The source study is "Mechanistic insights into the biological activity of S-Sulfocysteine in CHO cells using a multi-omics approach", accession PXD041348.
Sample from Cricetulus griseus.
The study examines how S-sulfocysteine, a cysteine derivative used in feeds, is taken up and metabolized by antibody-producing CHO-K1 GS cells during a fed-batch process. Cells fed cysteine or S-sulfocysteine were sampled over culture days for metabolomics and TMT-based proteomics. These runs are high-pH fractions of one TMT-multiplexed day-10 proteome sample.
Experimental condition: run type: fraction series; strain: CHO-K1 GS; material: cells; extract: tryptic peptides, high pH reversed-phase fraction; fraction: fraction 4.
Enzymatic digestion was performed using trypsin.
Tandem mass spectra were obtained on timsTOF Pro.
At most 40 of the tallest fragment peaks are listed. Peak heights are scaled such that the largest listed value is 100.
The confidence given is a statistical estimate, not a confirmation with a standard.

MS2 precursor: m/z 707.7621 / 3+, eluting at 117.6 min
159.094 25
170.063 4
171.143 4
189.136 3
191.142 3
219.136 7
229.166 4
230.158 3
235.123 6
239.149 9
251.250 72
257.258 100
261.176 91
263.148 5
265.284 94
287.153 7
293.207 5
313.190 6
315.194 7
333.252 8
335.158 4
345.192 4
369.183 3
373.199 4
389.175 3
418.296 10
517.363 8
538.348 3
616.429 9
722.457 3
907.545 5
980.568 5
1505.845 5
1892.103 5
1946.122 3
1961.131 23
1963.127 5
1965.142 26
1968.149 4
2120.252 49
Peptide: [+304.2071]-LVVWAADRPSALSK[+304.2071] 0.90
Modifications: a TMTpro tag on the N-terminus and a TMTpro tag on K14
Explained intensity: 5%
Cleavages seen: 4 of 13
Precursor neutral mass: 2120.264 Da
Order taken from the database: W4-L12, S13-K14
Peaks accounted for:
159.094 25 unassigned
170.063 4 unassigned
171.143 4 unassigned
189.136 3 unassigned
191.142 3 unassigned
219.136 7 unassigned
229.166 4 unassigned
230.158 3 unassigned
235.123 6 unassigned
239.149 9 unassigned
251.250 72 unassigned
257.258 100 unassigned
261.176 91 unassigned
263.148 5 unassigned
265.284 94 unassigned
287.153 7 unassigned
293.207 5 unassigned
313.190 6 unassigned
315.194 7 unassigned
333.252 8 unassigned
335.158 4 unassigned
345.192 4 unassigned
369.183 3 unassigned
373.199 4 unassigned
389.175 3 unassigned
418.296 10 b1+
517.363 8 b2+
538.348 3 y2+
616.429 9 b3+
722.457 3 unassigned
907.545 5 unassigned
980.568 5 unassigned
1505.845 5 unassigned
1892.103 5 unassigned
1946.122 3 unassigned
1961.131 23 unassigned
1963.127 5 unassigned
1965.142 26 unassigned
1968.149 4 unassigned
2120.252 49 unassigned